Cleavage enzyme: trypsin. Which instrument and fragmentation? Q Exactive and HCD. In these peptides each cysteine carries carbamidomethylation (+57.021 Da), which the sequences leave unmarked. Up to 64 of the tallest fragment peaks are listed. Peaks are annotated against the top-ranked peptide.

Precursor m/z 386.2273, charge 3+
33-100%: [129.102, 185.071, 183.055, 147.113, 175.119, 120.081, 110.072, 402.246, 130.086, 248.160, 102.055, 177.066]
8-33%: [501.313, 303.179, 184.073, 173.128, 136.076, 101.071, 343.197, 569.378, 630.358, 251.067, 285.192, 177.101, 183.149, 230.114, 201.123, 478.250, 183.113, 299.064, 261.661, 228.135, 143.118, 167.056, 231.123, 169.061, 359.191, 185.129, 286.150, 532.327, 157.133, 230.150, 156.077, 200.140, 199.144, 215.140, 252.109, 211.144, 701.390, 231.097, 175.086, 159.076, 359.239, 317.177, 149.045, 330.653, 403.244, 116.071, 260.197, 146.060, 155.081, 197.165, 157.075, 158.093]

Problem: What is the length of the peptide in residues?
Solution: 11 amino acid residues.

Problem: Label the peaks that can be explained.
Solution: 175.119 -> y(1), 303.179 -> y(2), 402.246 -> y(3), 501.313 -> y(4), 630.358 -> y(5), 701.390 -> y(6), 201.123 -> b(2), 343.197 -> b(4), 158.093 -> y(1)-NH3, 286.150 -> y(2)-NH3, 183.113 -> b(2)-H2O, 173.128 -> a(2), 230.114 -> int(SAA), 101.071 -> imm. Q, 102.055 -> imm. E

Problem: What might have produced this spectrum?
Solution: ISAALAEVVQR (very strong)